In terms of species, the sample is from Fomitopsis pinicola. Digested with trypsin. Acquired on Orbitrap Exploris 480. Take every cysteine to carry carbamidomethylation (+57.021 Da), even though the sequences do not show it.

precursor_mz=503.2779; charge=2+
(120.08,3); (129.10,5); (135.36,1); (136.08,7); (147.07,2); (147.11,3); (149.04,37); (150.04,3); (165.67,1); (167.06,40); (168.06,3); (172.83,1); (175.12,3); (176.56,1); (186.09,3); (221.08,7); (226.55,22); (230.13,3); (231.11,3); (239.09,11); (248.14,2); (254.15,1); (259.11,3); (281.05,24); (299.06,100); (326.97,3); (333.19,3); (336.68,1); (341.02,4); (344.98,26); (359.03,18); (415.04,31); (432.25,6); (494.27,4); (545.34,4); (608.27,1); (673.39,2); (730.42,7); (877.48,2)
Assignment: QFGQIVSAR
Posterior probability: 90%
Chemical formula: C44H72N14O13 | Calculated mass: 1004.5403 Da | Mass error: +0.9 ppm | Share of listed intensity explained: 9% | Bonds covered: 6 of 8 | Precursor neutral mass: 1004.541 Da
Fragment matches: 120.08 is imm. F, 175.12 is y1, 248.14 is a2, 259.11 is b2-NH3, 333.19 is y3, 432.25 is y4, 494.27 is parent-H2O 2+, 545.34 is y5, 730.42 is y7, 877.48 is y8